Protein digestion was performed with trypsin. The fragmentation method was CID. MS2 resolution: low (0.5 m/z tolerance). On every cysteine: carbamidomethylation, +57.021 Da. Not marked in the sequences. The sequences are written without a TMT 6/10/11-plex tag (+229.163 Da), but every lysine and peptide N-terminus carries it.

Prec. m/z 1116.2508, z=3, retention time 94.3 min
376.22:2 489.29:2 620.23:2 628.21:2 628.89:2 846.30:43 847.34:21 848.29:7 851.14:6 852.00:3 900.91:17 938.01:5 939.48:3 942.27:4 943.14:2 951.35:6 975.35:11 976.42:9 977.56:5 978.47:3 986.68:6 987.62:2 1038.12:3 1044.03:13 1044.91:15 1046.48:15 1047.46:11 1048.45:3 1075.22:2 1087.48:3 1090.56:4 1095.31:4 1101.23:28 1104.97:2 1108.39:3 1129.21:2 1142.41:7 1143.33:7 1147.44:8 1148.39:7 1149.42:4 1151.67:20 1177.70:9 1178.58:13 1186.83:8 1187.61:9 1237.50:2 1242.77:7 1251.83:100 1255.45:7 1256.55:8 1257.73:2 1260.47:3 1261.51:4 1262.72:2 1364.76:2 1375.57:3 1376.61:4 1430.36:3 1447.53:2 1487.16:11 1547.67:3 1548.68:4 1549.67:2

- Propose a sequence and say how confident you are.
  {"GETHQGVGLFPSNFVTADLTAEPEMIK": "very high"}

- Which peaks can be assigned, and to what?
  y5 (846.30), y5 13C (847.34), b15 2+ (900.91), y7 or y17 2+ (1046.48), b18 2+ (1044.03), y6 (975.35), y6 13C (976.42), b21-H2O 2+ (1177.70), y8 (1147.44), b10 (1255.45), b16 2+ (951.35), y10 (1375.57), b9 (1108.39), y9 (1260.47), y12 (1547.67), y1 (376.22), y3 (620.23)